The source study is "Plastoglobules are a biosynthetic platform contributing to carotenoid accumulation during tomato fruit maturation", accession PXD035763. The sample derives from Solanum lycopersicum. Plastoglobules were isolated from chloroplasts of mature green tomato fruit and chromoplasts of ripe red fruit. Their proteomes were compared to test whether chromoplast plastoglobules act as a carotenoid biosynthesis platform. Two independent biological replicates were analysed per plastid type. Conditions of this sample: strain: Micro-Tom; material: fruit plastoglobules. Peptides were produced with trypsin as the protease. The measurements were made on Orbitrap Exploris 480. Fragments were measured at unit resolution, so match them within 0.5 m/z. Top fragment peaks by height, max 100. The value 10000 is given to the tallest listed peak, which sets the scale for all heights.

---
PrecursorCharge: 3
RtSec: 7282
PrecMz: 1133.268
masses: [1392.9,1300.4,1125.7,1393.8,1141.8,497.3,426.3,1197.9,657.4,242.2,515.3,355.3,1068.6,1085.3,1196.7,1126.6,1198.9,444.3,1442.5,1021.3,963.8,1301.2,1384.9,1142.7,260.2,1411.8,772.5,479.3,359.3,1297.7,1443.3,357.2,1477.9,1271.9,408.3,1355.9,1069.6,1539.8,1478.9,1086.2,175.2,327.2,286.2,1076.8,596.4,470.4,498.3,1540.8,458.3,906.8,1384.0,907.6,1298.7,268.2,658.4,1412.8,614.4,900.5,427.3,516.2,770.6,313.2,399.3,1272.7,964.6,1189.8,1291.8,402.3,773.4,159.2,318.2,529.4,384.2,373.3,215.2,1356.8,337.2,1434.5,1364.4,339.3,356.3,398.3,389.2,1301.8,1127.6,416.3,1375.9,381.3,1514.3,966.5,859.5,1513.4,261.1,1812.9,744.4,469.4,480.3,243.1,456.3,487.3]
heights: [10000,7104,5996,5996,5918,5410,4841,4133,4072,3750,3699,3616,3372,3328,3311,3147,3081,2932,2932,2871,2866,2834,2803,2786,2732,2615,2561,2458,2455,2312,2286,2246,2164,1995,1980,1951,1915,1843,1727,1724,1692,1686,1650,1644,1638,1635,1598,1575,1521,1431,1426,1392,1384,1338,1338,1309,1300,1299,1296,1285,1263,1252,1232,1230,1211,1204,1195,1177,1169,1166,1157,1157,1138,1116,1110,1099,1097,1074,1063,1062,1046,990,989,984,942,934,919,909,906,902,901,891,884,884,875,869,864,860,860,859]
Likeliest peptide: SATLAAVGQGFILQDIC[Carbamidomethyl]IQNTAGPAKDQAVALR - high
Matched intensity: 64% | Backbone bonds with an ion: 28 of 32 | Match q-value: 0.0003 | Measured neutral mass: 3396.782 Da
Interpreted peaks: y26++ (1392.9); y24++ (1300.4); y11 (1125.7); y21++ (1141.8); b6-H2O (497.3); b5-H2O (426.3); y22++ (1197.9); y6 (657.4); b3-H2O (242.2); b6 (515.3); b4-H2O (355.3); y10 (1068.6); y20++ (1085.3); y12 (1196.7); y11 iso1 (1126.6); b5 (444.3); y27++ (1442.5); y19++ (1021.3); y18++ (963.8); b3 (260.2); y14 (1411.8); y7 (772.5); y3 (359.3); y13 (1297.7); y28++ (1477.9); y23++ (1271.9); y10 iso1 (1069.6); y15 (1539.8); y1 (175.2); b7-H2O (596.4); b6-H2O iso1 (498.3); y15 iso1 (1540.8); y4 (458.3); y13 iso1 (1298.7); y6 iso1 (658.4); y14 iso1 (1412.8); b7 (614.4); y8 (900.5); b5-H2O iso1 (427.3); b6 iso1 (516.2); y15++ (770.6); y7 iso1 (773.4); b2 (159.2); y5 (529.4); b4 (373.3); y25++ (1364.4); b4-H2O iso1 (356.3); y29++ (1513.4); y17 (1812.9); a6 (487.3)